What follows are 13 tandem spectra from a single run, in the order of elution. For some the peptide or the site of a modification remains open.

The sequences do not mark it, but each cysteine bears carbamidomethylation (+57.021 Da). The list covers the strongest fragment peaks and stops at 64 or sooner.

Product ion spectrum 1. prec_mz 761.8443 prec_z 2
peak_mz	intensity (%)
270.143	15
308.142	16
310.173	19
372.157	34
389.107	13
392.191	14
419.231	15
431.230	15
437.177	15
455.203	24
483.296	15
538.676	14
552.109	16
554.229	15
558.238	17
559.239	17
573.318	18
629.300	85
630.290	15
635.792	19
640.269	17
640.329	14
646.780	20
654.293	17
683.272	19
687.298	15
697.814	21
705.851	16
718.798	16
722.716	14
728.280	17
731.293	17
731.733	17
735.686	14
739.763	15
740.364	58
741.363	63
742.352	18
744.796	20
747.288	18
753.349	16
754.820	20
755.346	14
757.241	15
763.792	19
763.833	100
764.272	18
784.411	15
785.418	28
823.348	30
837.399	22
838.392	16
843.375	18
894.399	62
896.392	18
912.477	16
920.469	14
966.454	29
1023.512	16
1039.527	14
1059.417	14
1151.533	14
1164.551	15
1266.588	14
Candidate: SFHWQHAPPQCK
Probability: 90%
Calculated mass: 1521.6936 Da
Error: -12.8 ppm
Matched intensity: 20%
Bond coverage: 5 of 11
Residues the ladder does not order: S1-H3, P8-K12
Annotated peaks: y5 629.300, b7 894.399, b3 372.157, b6 823.348, y7 837.399, b4 558.238, parent-NH3(2+) 753.349, y9 1151.533

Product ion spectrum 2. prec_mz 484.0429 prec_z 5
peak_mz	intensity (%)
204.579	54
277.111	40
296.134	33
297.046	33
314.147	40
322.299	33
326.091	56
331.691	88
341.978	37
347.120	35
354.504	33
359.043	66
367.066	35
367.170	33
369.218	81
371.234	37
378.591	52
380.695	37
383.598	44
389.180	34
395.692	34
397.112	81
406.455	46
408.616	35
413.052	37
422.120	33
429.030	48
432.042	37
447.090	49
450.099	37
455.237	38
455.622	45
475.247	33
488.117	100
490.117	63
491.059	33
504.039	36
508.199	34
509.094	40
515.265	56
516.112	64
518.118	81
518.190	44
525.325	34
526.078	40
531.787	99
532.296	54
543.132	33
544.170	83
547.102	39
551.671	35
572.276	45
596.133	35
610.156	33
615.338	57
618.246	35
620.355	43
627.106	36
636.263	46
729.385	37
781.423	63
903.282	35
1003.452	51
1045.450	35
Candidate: CEDRPVVFTHLLTADHRPPR
Probability: 90%
Calculated mass: 2415.2230 Da
Error: -18.5 ppm
Matched intensity: 17%
Bond coverage: 6 of 19
Residues the ladder does not order: C1-F8, T9-L11, T13-D15, P18-R20
Annotated peaks: y9(2+) 531.787, y5(2+) 331.691, b4-NH3 544.170, y3 369.218, b8 1003.452, y6-NH3(2+) 380.695, y4 525.325, y8(2+) 475.247

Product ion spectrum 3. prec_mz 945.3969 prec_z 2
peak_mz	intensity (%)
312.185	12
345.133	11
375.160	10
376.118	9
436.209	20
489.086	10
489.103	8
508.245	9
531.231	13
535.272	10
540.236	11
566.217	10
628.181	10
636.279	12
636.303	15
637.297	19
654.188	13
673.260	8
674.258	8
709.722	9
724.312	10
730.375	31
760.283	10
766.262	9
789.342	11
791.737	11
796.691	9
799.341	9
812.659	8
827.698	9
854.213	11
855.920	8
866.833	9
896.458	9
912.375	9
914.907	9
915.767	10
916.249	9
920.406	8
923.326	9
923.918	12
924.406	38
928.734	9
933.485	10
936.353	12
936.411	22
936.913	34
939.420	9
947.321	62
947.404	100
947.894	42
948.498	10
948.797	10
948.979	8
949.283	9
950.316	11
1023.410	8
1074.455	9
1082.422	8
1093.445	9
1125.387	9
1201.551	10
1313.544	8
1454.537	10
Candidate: GSGELSCSAEIYEASSSR
Probability: 60%
Annotated peaks: parent-NH3(2+) 936.913, parent-H2O(2+) 936.411, y4 436.209, y6 636.303, b6 531.231, b8-H2O 760.283, b7-H2O 673.260

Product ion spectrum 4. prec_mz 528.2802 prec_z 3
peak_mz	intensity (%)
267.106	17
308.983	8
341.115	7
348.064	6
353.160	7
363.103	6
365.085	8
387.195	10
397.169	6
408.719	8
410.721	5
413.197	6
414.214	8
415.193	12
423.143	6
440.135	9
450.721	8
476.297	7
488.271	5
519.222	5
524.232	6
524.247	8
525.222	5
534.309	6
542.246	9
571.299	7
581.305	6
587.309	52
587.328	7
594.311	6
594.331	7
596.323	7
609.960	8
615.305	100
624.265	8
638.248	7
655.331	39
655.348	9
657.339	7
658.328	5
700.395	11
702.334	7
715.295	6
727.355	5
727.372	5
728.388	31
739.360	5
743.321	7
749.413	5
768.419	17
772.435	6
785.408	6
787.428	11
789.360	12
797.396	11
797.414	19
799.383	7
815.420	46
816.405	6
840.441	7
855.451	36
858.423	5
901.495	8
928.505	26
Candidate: SLREEISLLEHEK
Probability: 90%
Calculated mass: 1581.8362 Da
Error: -11.0 ppm
Matched intensity: 54%
Bond coverage: 4 of 12
Residues the ladder does not order: S1-E5, L9-K13
Annotated peaks: b5 615.305, a5 587.309, b7 815.420, y5 655.331, y7 855.451, b6 728.388, b8 928.505, b7-H2O 797.414, y6 768.419, internal REE 415.193, a6 700.395, a7 787.428, y4-H2O 524.247, y4-NH3 525.222

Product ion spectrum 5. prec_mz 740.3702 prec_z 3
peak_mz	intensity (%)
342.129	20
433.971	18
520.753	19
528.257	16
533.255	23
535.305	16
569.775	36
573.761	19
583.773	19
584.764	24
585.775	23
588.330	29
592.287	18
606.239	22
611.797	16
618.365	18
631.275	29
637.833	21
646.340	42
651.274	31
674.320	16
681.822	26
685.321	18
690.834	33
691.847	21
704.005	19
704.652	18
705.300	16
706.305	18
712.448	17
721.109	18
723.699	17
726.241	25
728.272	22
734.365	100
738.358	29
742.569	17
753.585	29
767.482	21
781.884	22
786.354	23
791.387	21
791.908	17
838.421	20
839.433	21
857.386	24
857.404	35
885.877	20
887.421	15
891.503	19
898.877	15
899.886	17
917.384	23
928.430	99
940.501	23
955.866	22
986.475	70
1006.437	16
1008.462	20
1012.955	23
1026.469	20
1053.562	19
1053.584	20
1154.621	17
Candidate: LREEEEAAHTLTISIYDTK
Probability: 90%
Calculated mass: 2218.1117 Da
Error: -10.3 ppm
Matched intensity: 41%
Bond coverage: 8 of 18
Residues the ladder does not order: L1-E6, I13-D17, T18-K19
Annotated peaks: parent-H2O(3+) 734.365, b8 928.430, b17(2+) 986.475, y11(2+) 646.340, b7 857.404, b12(2+) 690.834, b13-H2O(2+) 738.358, b12-H2O(2+) 681.822, b6 786.354, b9(2+) 533.255, y8 940.501, b14-H2O(2+) 781.884, y7 839.433, y11-NH3(2+) 637.833, b15-H2O(2+) 838.421, y9 1053.584, b10(2+) 583.773, y10 1154.621

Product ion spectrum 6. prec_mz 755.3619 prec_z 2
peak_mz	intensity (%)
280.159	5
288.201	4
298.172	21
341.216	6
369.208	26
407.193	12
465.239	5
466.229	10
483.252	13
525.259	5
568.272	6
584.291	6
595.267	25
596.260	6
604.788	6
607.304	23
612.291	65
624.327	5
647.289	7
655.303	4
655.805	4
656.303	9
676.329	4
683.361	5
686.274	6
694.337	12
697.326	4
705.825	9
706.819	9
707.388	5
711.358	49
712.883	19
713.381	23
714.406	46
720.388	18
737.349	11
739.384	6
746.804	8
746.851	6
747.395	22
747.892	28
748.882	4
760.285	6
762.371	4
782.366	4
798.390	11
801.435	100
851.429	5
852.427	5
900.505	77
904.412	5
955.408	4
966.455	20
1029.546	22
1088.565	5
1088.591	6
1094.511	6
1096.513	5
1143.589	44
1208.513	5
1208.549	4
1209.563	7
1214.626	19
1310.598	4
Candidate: VTTNQDMLSIMEK
Probability: 90%
Calculated mass: 1508.7215 Da
Error: -8.1 ppm
Matched intensity: 14%
Bond coverage: 9 of 12
Residues the ladder does not order: S9-I10, M11-K13
Annotated peaks: y5 607.304, y8 966.455, y6 720.388, y3 407.193, y12(2+) 705.825, y10(2+) 604.788, y9 1094.511, y10-NH3(2+) 596.260, parent-NH3(2+) 746.851, y7+i 852.427, y7 851.429, y11(2+)+i 655.805, y10 1208.549, y11(2+) 655.303

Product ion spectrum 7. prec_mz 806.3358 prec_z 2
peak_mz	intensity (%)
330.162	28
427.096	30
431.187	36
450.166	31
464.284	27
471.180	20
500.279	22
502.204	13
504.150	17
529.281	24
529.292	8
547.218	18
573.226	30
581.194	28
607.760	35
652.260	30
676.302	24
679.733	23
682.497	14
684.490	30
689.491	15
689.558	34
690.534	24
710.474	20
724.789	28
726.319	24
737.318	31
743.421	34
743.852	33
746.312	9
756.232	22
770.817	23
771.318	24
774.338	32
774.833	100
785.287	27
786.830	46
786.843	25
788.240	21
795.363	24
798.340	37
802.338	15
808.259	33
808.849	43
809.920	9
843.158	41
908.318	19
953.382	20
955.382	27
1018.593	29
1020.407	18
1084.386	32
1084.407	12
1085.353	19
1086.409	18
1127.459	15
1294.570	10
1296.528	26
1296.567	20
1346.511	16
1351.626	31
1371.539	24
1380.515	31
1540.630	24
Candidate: APM[Oxidation]VIMDWEECSK
Probability: 90%
Calculated mass: 1610.6779 Da
Error: -12.9 ppm
Matched intensity: 13%
Bond coverage: 6 of 12
Residues the ladder does not order: P2-M3, V4-I5, E9-K13
Annotated peaks: b7 774.338, y5 652.260, b5-CH4SO 464.284, y12(2+)+i 771.318, y12 1540.630, y12(2+) 770.817, y7 953.382, y10 1296.567, y8 1084.407

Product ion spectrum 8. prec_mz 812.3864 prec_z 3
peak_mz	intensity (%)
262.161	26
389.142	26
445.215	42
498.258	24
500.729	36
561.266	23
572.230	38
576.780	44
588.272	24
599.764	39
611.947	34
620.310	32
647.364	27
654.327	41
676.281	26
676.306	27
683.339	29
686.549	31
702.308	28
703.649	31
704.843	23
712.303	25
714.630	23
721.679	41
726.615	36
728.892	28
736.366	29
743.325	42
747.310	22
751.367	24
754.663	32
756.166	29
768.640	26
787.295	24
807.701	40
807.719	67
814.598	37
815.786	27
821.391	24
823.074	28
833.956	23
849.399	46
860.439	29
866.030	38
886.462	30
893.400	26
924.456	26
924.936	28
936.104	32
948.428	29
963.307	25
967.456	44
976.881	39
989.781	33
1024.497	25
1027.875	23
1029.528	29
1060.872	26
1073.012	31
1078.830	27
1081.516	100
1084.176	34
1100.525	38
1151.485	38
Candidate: CLDLSQNHLDHCPLQICALK
Probability: 90%
Calculated mass: 2434.1556 Da
Error: -7.5 ppm
Matched intensity: 11%
Bond coverage: 5 of 19
Residues the ladder does not order: C1-L2, S5-D10, H11-C12, P13-K20
Annotated peaks: y18(2+) 1081.516, y16(2+) 967.456, y10(2+) 620.310, b3 389.142, b12(2+) 747.310

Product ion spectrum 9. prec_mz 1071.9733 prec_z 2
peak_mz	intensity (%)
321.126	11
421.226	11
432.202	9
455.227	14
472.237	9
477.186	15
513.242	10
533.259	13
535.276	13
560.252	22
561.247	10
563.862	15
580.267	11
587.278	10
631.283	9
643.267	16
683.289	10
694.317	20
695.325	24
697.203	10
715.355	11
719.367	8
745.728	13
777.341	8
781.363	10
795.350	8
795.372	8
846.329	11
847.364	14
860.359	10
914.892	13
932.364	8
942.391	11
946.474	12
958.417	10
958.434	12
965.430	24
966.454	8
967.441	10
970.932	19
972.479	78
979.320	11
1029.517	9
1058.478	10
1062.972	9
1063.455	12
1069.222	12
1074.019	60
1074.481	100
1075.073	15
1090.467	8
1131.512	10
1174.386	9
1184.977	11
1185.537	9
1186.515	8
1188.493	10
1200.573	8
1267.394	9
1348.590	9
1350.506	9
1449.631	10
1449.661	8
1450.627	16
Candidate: MALSQYTYGYEYLGACPR
Probability: 90%
Calculated mass: 2141.9550 Da
Error: -10.7 ppm
Matched intensity: 16%
Bond coverage: 6 of 17
Residues the ladder does not order: M1-A2, L3-Y6, G9-L13, G14-A15, C16-R18
Annotated peaks: y5 560.252, b6 694.317, y16(2+) 970.932, parent-NH3(2+) 1063.455, b8 958.434, b5-H2O 513.242, parent-H2O(2+) 1062.972, y11 1348.590, y10 1185.537, y3 432.202, b7 795.372, y12 1449.661

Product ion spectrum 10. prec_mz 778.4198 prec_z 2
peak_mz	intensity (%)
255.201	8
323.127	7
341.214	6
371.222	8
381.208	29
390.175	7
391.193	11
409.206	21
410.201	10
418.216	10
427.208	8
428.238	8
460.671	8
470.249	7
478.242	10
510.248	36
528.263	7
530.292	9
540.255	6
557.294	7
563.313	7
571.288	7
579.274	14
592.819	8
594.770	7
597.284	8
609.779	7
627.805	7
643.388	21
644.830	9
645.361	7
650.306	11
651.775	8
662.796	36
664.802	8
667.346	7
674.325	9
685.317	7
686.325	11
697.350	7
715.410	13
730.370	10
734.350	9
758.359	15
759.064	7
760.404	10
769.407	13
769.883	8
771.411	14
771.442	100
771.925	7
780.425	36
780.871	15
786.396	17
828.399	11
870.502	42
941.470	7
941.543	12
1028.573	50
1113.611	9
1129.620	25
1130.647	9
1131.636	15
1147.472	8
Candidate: EPTVTSAVGALLQNR
Probability: 90%
Calculated mass: 1554.8366 Da
Error: -7.4 ppm
Matched intensity: 41%
Bond coverage: 7 of 14
Residues the ladder does not order: E1-V4, G9-A10, L12-R15
Annotated peaks: y7 771.442, y10 1028.573, y8 870.502, b5-H2O 510.248, y11 1129.620, b4-H2O 409.206, y5 643.388, parent-H2O(2+) 769.407, y9 941.543, b7 686.325, y4 530.292, b6-H2O 597.284, b4 427.208, b5 528.263, internal VGAL 341.214

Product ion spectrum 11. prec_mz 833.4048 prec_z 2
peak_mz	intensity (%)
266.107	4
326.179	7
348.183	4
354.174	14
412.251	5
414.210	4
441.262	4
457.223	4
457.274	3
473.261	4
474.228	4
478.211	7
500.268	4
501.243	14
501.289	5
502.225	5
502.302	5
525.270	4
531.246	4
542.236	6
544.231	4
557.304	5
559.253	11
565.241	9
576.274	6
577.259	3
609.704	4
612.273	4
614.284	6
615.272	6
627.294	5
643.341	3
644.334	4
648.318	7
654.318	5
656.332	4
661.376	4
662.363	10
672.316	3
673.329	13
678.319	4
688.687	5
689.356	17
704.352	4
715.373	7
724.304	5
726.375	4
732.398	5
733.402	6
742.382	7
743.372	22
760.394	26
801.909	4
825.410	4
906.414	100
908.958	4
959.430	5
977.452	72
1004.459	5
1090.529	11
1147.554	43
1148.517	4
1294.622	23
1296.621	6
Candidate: GNSIFGLAPMLSDTDK
Probability: 99%
Calculated mass: 1664.8080 Da
Error: -7.8 ppm
Matched intensity: 65%
Bond coverage: 9 of 15
Residues the ladder does not order: G1-S3, P9-M10, D13-K16
Annotated peaks: y8 906.414, y9 977.452, y11 1147.554, b8 760.394, y12 1294.622, b8-NH3 743.372, b7 689.356, b4-H2O 354.174, b5-H2O 501.243, y10 1090.529, b6-NH3 559.253, y5 565.241, b8-H2O 742.382, y4 478.211, b6 576.274, a8 732.398, b5-NH3 502.225, y9-H2O 959.430, y6 678.319, y13(2+) 704.352

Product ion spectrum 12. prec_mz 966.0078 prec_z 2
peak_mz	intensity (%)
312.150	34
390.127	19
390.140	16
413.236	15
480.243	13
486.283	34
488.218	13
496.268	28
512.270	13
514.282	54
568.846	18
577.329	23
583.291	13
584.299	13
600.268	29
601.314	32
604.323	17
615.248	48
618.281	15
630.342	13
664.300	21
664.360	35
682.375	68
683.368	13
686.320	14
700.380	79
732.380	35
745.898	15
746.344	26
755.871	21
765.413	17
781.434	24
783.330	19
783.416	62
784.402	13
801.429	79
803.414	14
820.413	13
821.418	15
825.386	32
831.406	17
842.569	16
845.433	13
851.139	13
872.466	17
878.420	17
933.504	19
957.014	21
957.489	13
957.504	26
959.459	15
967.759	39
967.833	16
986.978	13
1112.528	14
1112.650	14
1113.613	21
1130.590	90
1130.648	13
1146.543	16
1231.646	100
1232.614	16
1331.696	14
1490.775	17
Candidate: ELSLASVTPTLSQLTDQK
Probability: 90%
Calculated mass: 1930.0259 Da
Error: -12.9 ppm
Matched intensity: 45%
Bond coverage: 6 of 17
Residues the ladder does not order: E1-A5, P9-S12, L14-K18
Annotated peaks: y11 1231.646, y10 1130.590, b7 700.380, b8 801.429, b7-H2O 682.375, b8-H2O 783.416, b5 514.282, y6 732.380, b3-H2O 312.150, b6 601.314, b5-H2O 496.268, parent-NH3(2+) 957.504, parent-H2O(2+) 957.014, y5 604.323, internal TPTL 413.236

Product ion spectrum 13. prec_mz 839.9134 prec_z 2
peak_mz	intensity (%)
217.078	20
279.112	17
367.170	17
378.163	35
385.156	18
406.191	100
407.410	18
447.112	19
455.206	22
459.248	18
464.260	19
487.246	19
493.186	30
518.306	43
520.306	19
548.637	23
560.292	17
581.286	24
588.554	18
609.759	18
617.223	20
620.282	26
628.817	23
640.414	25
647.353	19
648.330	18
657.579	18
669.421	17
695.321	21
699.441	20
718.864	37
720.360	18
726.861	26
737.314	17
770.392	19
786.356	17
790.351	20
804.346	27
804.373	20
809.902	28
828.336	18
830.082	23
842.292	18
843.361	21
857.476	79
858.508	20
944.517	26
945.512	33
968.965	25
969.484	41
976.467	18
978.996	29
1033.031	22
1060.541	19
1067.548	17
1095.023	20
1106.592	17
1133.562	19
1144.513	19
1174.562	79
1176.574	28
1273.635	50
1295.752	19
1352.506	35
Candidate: ELYVDDSPLELMVR
Probability: 99%
Calculated mass: 1677.8284 Da
Error: -9.6 ppm
Matched intensity: 37%
Bond coverage: 8 of 13
Residues the ladder does not order: E1-L2, P8-L9, L11-R14
Annotated peaks: b3 406.191, y7 857.476, y10 1174.562, y11 1273.635, y4 518.306, y12(2+) 718.864, internal YVD 378.163, internal YVDD 493.186, b7-H2O 804.346, y8 944.517, b5 620.282, y11-NH3(2+) 628.817, y5 647.353, y8-NH3(2+) 464.260, b4-H2O 487.246

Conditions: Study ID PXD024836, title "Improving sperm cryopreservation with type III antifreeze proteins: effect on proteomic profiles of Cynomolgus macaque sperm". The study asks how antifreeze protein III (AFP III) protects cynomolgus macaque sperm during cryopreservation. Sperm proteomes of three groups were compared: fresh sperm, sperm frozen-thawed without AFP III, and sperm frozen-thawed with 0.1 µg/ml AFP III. Experimental condition: organism: Macaca fascicularis; material: sperm. Digestion enzyme: trypsin. The experiment used timsTOF Pro as its mass spectrometer.